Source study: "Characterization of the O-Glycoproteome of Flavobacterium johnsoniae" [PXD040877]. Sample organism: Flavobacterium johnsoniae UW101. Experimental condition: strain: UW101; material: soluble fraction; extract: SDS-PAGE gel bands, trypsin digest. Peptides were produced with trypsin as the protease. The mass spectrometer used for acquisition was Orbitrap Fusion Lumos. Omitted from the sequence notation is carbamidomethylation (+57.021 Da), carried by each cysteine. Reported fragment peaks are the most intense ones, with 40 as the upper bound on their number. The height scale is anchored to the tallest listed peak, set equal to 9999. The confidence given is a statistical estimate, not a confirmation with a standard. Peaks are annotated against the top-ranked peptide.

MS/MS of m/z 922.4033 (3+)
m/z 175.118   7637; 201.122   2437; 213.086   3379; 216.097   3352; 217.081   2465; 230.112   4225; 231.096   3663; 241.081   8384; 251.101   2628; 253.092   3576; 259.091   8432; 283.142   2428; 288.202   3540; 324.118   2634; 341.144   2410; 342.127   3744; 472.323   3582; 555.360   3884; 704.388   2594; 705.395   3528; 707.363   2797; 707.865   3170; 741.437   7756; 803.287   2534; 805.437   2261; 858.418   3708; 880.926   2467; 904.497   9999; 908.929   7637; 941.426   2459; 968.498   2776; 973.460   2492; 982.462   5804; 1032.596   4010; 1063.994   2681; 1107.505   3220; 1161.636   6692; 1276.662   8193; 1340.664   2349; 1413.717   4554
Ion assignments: 175.118 y1; 288.202 y2; 472.323 y4; 805.437 y6; 968.498 y7; 1340.664 y10; 259.091 b2; 555.360 y5-CH4SO; 741.437 y6-CH4SO; 904.497 y7-CH4SO; 1032.596 y8-CH4SO; 1161.636 y9-CH4SO; 1276.662 y10-CH4SO; 1413.717 y11-CH4SO; 241.081 b2-H2O; 342.127 b3-H2O; 231.096 a2
Possible peptides: {"[Acetyl]-TDTQSYFGSGSDHDEKYWM[Oxidation]ALLR": "very weak, 25%", "[Acetyl]-TDTQSYFGSGSDHDEKYW[Oxidation]MALLR": "very weak, 15%"}
Localization is not certain.
Measured neutral mass: 2764.188 Da